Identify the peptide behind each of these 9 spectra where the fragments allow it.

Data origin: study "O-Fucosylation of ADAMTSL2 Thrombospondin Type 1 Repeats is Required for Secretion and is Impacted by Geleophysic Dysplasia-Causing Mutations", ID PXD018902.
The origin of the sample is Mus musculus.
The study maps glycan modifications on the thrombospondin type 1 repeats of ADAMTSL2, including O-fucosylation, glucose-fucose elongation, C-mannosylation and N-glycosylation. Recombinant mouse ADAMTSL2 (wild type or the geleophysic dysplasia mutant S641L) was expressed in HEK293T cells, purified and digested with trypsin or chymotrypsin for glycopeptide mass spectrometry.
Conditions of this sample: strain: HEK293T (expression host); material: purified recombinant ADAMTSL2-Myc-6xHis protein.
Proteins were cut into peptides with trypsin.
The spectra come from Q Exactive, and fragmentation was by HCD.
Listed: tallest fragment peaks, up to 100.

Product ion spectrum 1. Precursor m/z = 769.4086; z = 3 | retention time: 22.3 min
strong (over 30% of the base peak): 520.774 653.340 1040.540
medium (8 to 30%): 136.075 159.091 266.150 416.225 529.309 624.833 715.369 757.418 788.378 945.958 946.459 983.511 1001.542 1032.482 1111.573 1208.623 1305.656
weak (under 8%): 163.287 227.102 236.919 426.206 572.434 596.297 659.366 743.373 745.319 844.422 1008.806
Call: LGLNSQLFQPPAPE[Carbamidomethyl]VELGPSR (prob. 30%); alternatively LGLNSQLFQPPAPEVE[Carbamidomethyl]LGPSR (prob. 10%)
Too few site-determining ions to place the modification firmly.
Measured neutral mass: 2305.204 Da
Annotation for the leading candidate: 416.225 = y4, 529.309 = y5 +L, 757.418 = y7 +VE, 1040.540 = y9 +PE[Carbamidomethyl], 520.774 = y9^2+, 1111.573 = y10 +A, 1208.623 = y11 +P, 653.340 = y12^2+ +P, 1001.542 = b9, 596.297 = b6-NH3, 266.150 = int PPA

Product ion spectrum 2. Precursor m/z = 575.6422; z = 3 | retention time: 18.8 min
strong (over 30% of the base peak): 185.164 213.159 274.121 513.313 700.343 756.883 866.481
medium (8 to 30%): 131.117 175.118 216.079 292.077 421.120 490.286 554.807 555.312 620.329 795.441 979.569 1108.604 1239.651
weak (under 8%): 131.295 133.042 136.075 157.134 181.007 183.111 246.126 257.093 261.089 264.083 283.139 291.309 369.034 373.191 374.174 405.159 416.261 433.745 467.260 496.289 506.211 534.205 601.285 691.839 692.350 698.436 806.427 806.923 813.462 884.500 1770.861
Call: LVLC[Carbamidomethyl]MELAN[Ammonia-loss]GKPQIR (prob. 75%)
Measured neutral mass: 1723.905 Da
Annotation: 175.118 = y1 +R, 416.261 = y3 +QI, 513.313 = y4 +P, 698.436 = y6 +GK, 795.441 = y7 +N[Ammonia-loss], 866.481 = y8 +A, 433.745 = y8^2+, 979.569 = y9 +L, 490.286 = y9^2+, 1108.604 = y10 +E, 554.807 = y10^2+, 1239.651 = y11 +M, 620.329 = y11^2+, 700.343 = y12^2+ +C[Carbamidomethyl], 756.883 = y13^2+ +L, 806.427 = y14^2+ +V, 213.159 = b2 +LV, 496.289 = y4-NH3, 691.839 = y12-NH3^2+, 185.164 = a2, 246.126 = int LC[Carbamidomethyl]-CO, 261.089 = int ME, 264.083 = int C[Carbamidomethyl]M-CO, 274.121 = int LC[Carbamidomethyl], 283.139 = int N[Ammonia-loss]GK, 292.077 = int C[Carbamidomethyl]M, 373.191 = int VLC[Carbamidomethyl], 374.174 = int MEL, 405.159 = int LC[Carbamidomethyl]M, 421.120 = int C[Carbamidomethyl]ME, 534.205 = int LC[Carbamidomethyl]ME, 133.042 = Imm-C(cam), 555.312 = y10^2+ isotope

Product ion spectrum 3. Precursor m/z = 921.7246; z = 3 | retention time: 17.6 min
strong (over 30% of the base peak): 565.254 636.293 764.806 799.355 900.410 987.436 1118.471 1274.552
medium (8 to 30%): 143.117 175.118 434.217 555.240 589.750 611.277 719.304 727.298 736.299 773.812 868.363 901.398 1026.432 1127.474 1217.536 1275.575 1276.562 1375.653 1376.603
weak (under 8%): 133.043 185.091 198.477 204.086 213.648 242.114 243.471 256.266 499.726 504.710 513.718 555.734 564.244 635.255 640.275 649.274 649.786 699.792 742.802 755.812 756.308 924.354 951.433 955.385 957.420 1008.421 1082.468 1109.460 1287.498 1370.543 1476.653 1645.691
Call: LSSH[Carbamidomethyl]EPC[Carbamidomethyl]SATC[Carbamidomethyl]TTGVMSTYAMC[Carbamidomethyl]VR (prob. 40%); alternatively [Carbamidomethyl]-LSSHEPC[Carbamidomethyl]SATC[Carbamidomethyl]TTGVMSTYAMC[Carbamidomethyl]VR (prob. 20%); alternatively LSSHE[Carbamidomethyl]PC[Carbamidomethyl]SATC[Carbamidomethyl]TTGVMSTYAMC[Carbamidomethyl]VR (prob. 10%)
Too few site-determining ions to place the modification firmly.
Measured neutral mass: 2762.152 Da
Annotation for the leading candidate: 175.118 = y1 +R, 434.217 = y3 +C[Carbamidomethyl]V, 565.254 = y4 +M, 636.293 = y5 +A, 799.355 = y6 +Y, 900.410 = y7 +T, 987.436 = y8 +S, 1118.471 = y9 +M, 1217.536 = y10 +V, 1274.552 = y11 +G, 1476.653 = y13 +TT, 611.277 = b5, 868.363 = b7 +PC[Carbamidomethyl], 955.385 = b8 +S, 1026.432 = b9 +A, 513.718 = b9^2+, 1127.474 = b10 +T, 564.244 = b10^2+, 1287.498 = b11 +C[Carbamidomethyl], 773.812 = b14^2+ +TTG, 1645.691 = b15 +V, 1008.421 = b9-H2O, 504.710 = b9-H2O^2+, 1109.460 = b10-H2O, 555.240 = b10-H2O^2+, 635.255 = b11-H2O^2+, 1370.543 = b12-H2O, 736.299 = b13-H2O^2+, 764.806 = b14-H2O^2+, 133.043 = Imm-C(cam)

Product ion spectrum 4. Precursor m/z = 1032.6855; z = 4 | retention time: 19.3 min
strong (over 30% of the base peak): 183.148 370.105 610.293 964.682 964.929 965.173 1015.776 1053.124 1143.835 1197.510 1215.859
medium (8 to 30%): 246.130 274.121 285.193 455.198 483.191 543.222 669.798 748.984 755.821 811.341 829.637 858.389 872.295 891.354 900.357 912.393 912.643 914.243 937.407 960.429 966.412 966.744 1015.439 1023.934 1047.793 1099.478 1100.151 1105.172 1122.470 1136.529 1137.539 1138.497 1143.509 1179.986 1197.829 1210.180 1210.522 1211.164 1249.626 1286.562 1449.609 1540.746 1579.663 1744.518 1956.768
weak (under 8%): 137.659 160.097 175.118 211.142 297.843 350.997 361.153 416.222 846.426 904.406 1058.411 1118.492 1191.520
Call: C[Pyro-carbamidomethyl]EPIGC[Carbamidomethyl]DGVLFSTHTLDKC[Carbamidomethyl]GVC[Carbamidomethyl]QGDGSSC[Carbamidomethyl]THVTGNYR (prob. 35%)
Measured neutral mass: 4126.713 Da
Annotation: 175.118 = y1 +R, 610.293 = y5, 846.426 = y7 +HV, 669.798 = y12^2+, 755.821 = y14^2+ +GD, 1286.562 = y23^2+, 937.407 = y25^3+ +TH, 966.412 = y26^3+ +S, 1015.439 = y27^3+ +F, 1053.124 = y28^3+ +L, 1105.172 = y30^3+ +GV, 1143.509 = y31^3+ +D, 1215.859 = y33^3+ +GC[Carbamidomethyl], 964.682 = y35^4+ +PI, 370.105 = b3 +C[Pyro-carbamidomethyl]EP, 483.191 = b4 +I, 872.295 = b8, 811.341 = y15-NH3^2+, 891.354 = y16-NH3^2+, 455.198 = a4, 543.222 = int PIGC[Carbamidomethyl]D, 964.929 = y35^4+ isotope, 965.173 = y35^4+ 2nd isotope, 966.744 = y26^3+ isotope, 1015.776 = y27^3+ isotope

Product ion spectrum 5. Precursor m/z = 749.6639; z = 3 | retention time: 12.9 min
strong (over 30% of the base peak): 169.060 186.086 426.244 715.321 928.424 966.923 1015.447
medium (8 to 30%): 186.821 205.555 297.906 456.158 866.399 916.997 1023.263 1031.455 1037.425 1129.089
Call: GQESN[Deamidated]EVC[Carbamidomethyl]KQASGGVC[Carbamidomethyl]EGPPR (prob. 55%); alternatively GQESNEVC[Carbamidomethyl]KQ[Deamidated]ASGGVC[Carbamidomethyl]EGPPR (prob. 30%)
Too few site-determining ions to place the modification firmly.
Measured neutral mass: 2245.970 Da
Annotation for the leading candidate: 426.244 = y4, 715.321 = y6 +C[Carbamidomethyl]E, 928.424 = y9 +GGV, 1015.447 = y10 +S, 966.923 = y18^2+, 1031.455 = y19^2+ +E, 186.086 = b2 +GQ, 169.060 = b2-NH3

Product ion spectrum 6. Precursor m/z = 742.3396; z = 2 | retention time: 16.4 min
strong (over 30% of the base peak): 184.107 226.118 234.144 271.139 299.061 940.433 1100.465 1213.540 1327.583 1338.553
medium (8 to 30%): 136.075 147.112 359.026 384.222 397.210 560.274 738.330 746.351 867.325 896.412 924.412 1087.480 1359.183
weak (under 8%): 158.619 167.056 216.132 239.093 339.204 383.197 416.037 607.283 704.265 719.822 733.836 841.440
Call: [Carbamidomethyl]-VNLC[Carbamidomethyl]GHWYYSK (prob. 80%)
Measured neutral mass: 1482.665 Da
Annotation: 147.112 = y1 +K, 234.144 = y2 +S, 397.210 = y3 +Y, 560.274 = y4 +Y, 746.351 = y5 +W, 940.433 = y7 +GH, 1100.465 = y8 +C[Carbamidomethyl], 1213.540 = y9 +L, 607.283 = y9^2+, 1327.583 = y10 +N, 271.139 = b2 +[Carbamidomethyl]-VN, 384.222 = b3 +L, 738.330 = b6 +C[Carbamidomethyl]GH, 924.412 = b7 +W, 1087.480 = b8 +Y, 216.132 = y2-H2O, 896.412 = a7, 733.836 = precursor-NH3^2+, 136.075 = Imm-Y

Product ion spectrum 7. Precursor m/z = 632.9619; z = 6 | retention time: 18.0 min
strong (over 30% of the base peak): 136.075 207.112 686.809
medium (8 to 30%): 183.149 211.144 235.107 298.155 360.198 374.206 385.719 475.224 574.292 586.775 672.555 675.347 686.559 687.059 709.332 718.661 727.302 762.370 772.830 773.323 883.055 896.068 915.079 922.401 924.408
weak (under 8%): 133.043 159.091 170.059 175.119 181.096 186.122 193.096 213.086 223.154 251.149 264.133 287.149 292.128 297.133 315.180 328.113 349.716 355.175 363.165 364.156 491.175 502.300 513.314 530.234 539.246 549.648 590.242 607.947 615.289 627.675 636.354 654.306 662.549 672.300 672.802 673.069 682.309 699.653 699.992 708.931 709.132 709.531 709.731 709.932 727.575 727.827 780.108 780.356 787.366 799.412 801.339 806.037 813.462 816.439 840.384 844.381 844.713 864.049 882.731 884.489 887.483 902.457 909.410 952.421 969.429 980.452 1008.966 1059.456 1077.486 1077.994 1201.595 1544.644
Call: AYQWKPLYPDDYVHISSK[Carbamidomethyl]PC[Carbamidomethyl]DLHC[Carbamidomethyl]STVDGQR (prob. 45%); alternatively AYQWKPLYPDDYVHISSKPC[Carbamidomethyl]D[Carbamidomethyl]LHC[Carbamidomethyl]STVDGQR (prob. 15%); alternatively AYQWKPLYPDDYVH[Carbamidomethyl]ISSKPC[Carbamidomethyl]DLHC[Carbamidomethyl]STVDGQR (prob. 10%)
Too few site-determining ions to place the modification firmly.
Measured neutral mass: 3791.728 Da
Annotation for the leading candidate: 175.119 = y1 +R, 360.198 = y3 +GQ, 475.224 = y4 +D, 574.292 = y5 +V, 762.370 = y7 +ST, 922.401 = y8 +C[Carbamidomethyl], 1059.456 = y9 +H, 530.234 = y9^2+, 586.775 = y10^2+ +L, 1544.644 = y13 +PC[Carbamidomethyl]D, 772.830 = y13^2+, 952.421 = y16^2+ +SSK[Carbamidomethyl], 1008.966 = y17^2+ +I, 1077.486 = y18^2+ +H, 718.661 = y18^3+, 806.037 = y20^3+ +YV, 844.381 = y21^3+ +D, 882.731 = y22^3+ +D, 915.079 = y23^3+ +P, 969.429 = y24^3+ +Y, 235.107 = b2 +AY, 363.165 = b3 +Q, 207.112 = a2, 183.149 = int PL-CO, 211.144 = int PL, 213.086 = int PD, 223.154 = int HI-CO, 251.149 = int HI, 264.133 = int YQ-CO, 292.128 = int YQ, 315.180 = int WK, 328.113 = int PDD, 374.206 = int PLY, 491.175 = int YPDD, 502.300 = int KPLY, 590.242 = int PDDYV, 727.302 = int PDDYVH, 133.043 = Imm-C(cam), 136.075 = Imm-Y, 159.091 = Imm-W, 844.713 = y21^3+ isotope, 1077.994 = y18^2+ isotope

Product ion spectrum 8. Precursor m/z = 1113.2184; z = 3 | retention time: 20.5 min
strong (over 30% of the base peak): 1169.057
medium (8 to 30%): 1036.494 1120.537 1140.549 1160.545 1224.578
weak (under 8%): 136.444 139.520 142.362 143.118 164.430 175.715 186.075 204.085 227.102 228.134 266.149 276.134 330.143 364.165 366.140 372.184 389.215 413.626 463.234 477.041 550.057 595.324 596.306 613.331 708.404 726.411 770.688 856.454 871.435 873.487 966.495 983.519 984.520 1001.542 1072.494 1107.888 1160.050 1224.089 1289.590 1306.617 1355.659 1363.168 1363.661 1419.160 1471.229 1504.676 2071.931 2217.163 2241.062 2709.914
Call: no reliable match
Measured neutral mass: 3336.633 Da

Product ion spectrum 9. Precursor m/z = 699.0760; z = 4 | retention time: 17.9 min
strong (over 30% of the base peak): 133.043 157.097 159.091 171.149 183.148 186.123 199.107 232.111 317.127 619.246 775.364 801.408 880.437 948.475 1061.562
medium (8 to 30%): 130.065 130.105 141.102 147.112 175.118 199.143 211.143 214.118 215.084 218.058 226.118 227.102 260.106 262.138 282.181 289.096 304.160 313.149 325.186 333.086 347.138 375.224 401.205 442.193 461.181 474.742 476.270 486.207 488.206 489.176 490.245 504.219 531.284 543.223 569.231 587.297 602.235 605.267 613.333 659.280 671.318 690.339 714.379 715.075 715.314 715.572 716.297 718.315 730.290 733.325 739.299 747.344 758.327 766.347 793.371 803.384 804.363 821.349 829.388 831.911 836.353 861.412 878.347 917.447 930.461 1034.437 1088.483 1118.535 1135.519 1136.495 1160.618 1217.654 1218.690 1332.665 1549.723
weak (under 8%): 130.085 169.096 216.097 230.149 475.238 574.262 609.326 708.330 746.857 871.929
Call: GVC[Carbamidomethyl]VSGK[Carbamidomethyl]C[Carbamidomethyl]EPIGC[Carbamidomethyl]DGVLFSTHTLDK (prob. 45%); alternatively GVC[Carbamidomethyl]VSGKC[Carbamidomethyl]E[Carbamidomethyl]PIGC[Carbamidomethyl]DGVLFSTHTLDK (prob. 30%)
Too few site-determining ions to place the modification firmly.
Measured neutral mass: 2792.275 Da
Annotation for the leading candidate: 147.112 = y1 +K, 262.138 = y2 +D, 375.224 = y3 +L, 476.270 = y4 +T, 613.333 = y5 +H, 714.379 = y6 +T, 801.408 = y7 +S, 401.205 = y7^2+, 948.475 = y8 +F, 474.742 = y8^2+, 1061.562 = y9 +L, 531.284 = y9^2+, 1160.618 = y10 +V, 1217.654 = y11 +G, 609.326 = y11^2+, 1332.665 = y12 +D, 746.857 = y13^2+ +C[Carbamidomethyl], 1549.723 = y14 +G, 775.364 = y14^2+, 831.911 = y15^2+ +I, 880.437 = y16^2+ +P, 587.297 = y16^3+, 793.371 = y21^3+, 157.097 = b2 +GV, 317.127 = b3 +C[Carbamidomethyl], 1034.437 = b9, 130.085 = y1-NH3, 930.461 = y8-H2O, 871.929 = y16-NH3^2+, 333.086 = int GC[Carbamidomethyl]D, 347.138 = int C[Carbamidomethyl]VS, 543.223 = int PIGC[Carbamidomethyl]D, 133.043 = Imm-C(cam)